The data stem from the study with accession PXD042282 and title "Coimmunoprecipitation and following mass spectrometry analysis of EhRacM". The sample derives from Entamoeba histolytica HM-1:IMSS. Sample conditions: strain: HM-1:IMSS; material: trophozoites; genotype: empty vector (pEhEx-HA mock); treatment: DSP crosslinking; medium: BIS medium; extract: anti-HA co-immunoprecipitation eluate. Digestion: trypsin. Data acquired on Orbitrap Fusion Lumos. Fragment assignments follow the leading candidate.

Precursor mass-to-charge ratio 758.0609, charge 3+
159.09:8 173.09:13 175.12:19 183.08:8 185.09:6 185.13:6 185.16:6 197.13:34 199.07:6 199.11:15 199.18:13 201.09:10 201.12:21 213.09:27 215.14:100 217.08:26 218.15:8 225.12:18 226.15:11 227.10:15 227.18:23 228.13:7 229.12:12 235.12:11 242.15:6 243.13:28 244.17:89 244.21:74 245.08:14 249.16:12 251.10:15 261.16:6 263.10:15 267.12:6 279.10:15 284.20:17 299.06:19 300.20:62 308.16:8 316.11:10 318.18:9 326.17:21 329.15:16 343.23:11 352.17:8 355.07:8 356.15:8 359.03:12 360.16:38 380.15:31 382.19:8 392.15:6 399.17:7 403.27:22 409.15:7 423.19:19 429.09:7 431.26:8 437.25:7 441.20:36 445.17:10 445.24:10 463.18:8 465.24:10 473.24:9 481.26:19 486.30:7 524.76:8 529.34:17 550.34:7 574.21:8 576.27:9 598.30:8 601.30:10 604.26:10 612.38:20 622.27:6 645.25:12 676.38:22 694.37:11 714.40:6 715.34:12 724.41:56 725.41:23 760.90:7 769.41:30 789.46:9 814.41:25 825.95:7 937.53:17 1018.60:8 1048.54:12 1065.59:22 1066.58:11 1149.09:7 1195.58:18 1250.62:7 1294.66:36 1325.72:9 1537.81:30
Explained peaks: 215.14: a2+ | 244.17: y2+ | 724.41: y6+ | 360.16: int(PDF) | 441.20: b4-H2O+ | 380.15: int(TDY) | 1537.81: y13+ | 769.41: y13++ | 243.13: b2+ | 814.41: b7-H2O+ | 1065.59: y9+ | 326.17: b3-H2O+ | 481.26: int(VPHF) | 225.12: b2-H2O+ | 937.53: y8+ | 715.34: int(PDFLQN) | 1048.54: y9-NH3+ | 343.23: y3+ | 226.15: y2-H2O+ | 601.30: int(PDFLQ) | 604.26: b5-H2O+ | 1325.72: y11+ | 473.24: int(IPDF) | 382.19: int(PHF) | 825.95: y14++ | 760.90: y13-NH3++ | 622.27: b5+
Peptide: ELTDYIPDFLQNVPHFVPK
Assignment confidence: 99%
Monoisotopic mass: 2271.1576 Da; From protein: Exocyst subunit Exo70 family protein (EHI_142040, C4LW49); Residues whose order the peaks leave open: E1-L2, T3-Y5, P7-D8, F9-L10, N12-V13, P14-F16, P18-K19